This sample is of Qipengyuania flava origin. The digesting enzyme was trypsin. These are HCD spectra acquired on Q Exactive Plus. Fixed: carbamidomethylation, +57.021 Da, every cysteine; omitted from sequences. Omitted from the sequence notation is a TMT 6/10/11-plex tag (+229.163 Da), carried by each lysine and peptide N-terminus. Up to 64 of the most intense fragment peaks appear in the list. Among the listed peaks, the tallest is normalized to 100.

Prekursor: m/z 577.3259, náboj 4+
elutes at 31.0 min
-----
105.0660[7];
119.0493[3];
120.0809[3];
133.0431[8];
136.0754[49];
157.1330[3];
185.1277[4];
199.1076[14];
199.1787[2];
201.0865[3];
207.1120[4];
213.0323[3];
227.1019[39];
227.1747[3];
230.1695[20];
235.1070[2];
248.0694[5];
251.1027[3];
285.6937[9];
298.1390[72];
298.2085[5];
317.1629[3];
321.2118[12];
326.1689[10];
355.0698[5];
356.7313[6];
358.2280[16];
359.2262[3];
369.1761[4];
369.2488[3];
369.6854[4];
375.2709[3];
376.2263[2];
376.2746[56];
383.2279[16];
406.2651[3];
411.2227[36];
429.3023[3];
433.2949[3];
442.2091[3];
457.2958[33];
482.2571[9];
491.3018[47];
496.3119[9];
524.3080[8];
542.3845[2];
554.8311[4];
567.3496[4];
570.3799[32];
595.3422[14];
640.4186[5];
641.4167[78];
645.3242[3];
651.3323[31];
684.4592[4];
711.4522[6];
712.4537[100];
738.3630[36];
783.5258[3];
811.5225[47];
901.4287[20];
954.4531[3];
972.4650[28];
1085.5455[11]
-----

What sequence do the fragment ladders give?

The 4+ precursor at m/z 577.3259 corresponds to a neutral mass of 2305.274 Da.

y-ion series, C-terminus onward, starting at 19.018 (water plus a proton):
y1 376.2746: +357.2568 = K(+229.16)
y2 491.3018: +115.0272 = D
y3 651.3323: +160.0305 = C(+57.02)
y4 738.3630: +87.0307 = S
y5 901.4287: +163.0657 = Y
y6 972.4650: +71.0363 = A
y7 1085.5455: +113.0805 = L/I
MH+ - last y ion: 1220.74 = a stretch that the mass alone does not identify

b ladder, read from the N-terminal end, beginning with a proton (1.007):
b1 358.2280: +357.2207 = Q with the terminal +229.16
b2 457.2958: +99.0678 = V
b3 570.3799: +113.0841 = L/I
b4 641.4167: +71.0368 = A
b5 712.4537: +71.0370 = A
b6 811.5225: +99.0688 = V

Between the cleavages of b 811.5225 and y 1085.5455, by the precursor mass: 410.22 = a stretch that the mass alone does not identify

These steps get as far as QVLAAV[410.22 Da]LAYSCDK, leaving the gaps open. Leu and Ile weigh the same, so both are written L.

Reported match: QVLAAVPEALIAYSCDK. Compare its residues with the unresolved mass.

410.22: PEAL, 410.217 by calculation
The whole peptide comes to 2305.276 Da, against 2305.274 measured.

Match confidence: near certain, 99%
Explained peaks:
ion	m/z
immonium C(cam)	133.0431
immonium Y	136.0754
int LA-CO	157.1330
int LA	185.1277
int PE-CO	199.1076
int LI-CO	199.1787
int EA	201.0865
int AY-CO	207.1120
int PE	227.1019
int LI	227.1747
cleaved tag	230.1695
int AY	235.1070
int SC	248.0694
int YS	251.1027
int PEA	298.1390
y3-H2O++	317.1629
y3++	326.1689
b1	358.2280
int ALIA	369.2488
y4++	369.6854
y1	376.2746
int PEAL	411.2227
a2	429.3023
y5-H2O++	442.2091
b2	457.2958
y2	491.3018
int PEALI	524.3080
a3	542.3845
b3	570.3799
int PEALIA	595.3422
b4	641.4167
y3	651.3323
a5	684.4592
b5	712.4537
y4	738.3630
a6	783.5258
b6	811.5225
y5	901.4287
y6-H2O	954.4531
y6	972.4650
y7	1085.5455